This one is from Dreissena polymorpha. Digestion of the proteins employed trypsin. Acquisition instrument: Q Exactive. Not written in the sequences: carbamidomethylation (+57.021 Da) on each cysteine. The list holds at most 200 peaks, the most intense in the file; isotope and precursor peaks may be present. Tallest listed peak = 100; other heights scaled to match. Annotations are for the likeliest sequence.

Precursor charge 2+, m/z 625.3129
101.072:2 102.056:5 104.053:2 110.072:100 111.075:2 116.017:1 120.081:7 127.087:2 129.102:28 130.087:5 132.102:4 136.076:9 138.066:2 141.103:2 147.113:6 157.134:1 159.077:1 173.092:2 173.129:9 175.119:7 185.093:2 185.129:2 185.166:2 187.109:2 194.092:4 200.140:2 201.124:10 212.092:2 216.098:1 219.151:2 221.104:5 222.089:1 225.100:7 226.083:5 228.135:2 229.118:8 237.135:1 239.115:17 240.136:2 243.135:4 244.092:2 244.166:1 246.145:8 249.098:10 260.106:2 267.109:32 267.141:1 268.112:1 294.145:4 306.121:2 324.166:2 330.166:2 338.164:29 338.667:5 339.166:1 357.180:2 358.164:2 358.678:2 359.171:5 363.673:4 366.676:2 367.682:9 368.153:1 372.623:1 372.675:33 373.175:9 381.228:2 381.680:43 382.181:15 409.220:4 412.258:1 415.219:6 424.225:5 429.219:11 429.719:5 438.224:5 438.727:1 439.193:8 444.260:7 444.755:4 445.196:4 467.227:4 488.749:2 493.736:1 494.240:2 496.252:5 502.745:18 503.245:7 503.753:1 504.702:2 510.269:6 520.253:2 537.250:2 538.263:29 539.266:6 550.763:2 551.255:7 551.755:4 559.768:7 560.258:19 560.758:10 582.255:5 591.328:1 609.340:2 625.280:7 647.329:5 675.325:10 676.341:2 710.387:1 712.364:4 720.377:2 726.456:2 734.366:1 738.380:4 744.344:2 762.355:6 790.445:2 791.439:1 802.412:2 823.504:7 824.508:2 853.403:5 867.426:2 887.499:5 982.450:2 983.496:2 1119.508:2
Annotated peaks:
102.06 imm E
110.07 imm H
111.08 imm H isotope
132.10 y1
173.09 int(TA)
173.13 int(SL-CO)
201.12 int(SL)
216.10 int(EN-CO)
225.10 int(HS)
226.08 int(EN-H2O)
228.14 y2-H2O
229.12 y2-NH3
237.14 int(VH)
239.12 a2
243.14 int(LE)
244.09 int(EN)
246.15 y2
249.10 b2-H2O
267.11 b2
268.11 b2 isotope
324.17 int(VHS)
330.17 int(SLE)
338.16 b6^2
338.67 b6^2 isotope
339.17 b6^2 2nd isotope
357.18 y3-H2O
358.16 y3-NH3
368.15 b3
372.68 b7-H2O^2
373.18 b7-H2O^2 isotope
381.68 b7^2
382.18 b7^2 isotope
409.22 int(TAVH)
429.22 b8-H2O^2
429.72 b8-H2O^2 isotope
438.22 b8^2
438.73 b8^2 isotope
439.19 b4
467.23 int(HSLE)
493.74 b9-H2O^2
502.75 b9^2
503.25 b9^2 isotope
510.27 a5
520.25 b5-H2O
538.26 b5
539.27 b5 isotope
550.76 b10-H2O^2
551.26 b10-NH3^2
551.76 b10-NH3^2 isotope
559.77 b10^2
647.33 a6
675.33 b6
712.36 y6
744.34 b7-H2O
762.36 b7
Leading candidate: HETAVHSLENL 99%
Modifications: none | Formula: C53H84N16O19 | Monoisotopic mass: 1248.6099 Da | Mass error: +1.1 ppm | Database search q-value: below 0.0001 | Order not fixed by the main ion series: H1-E2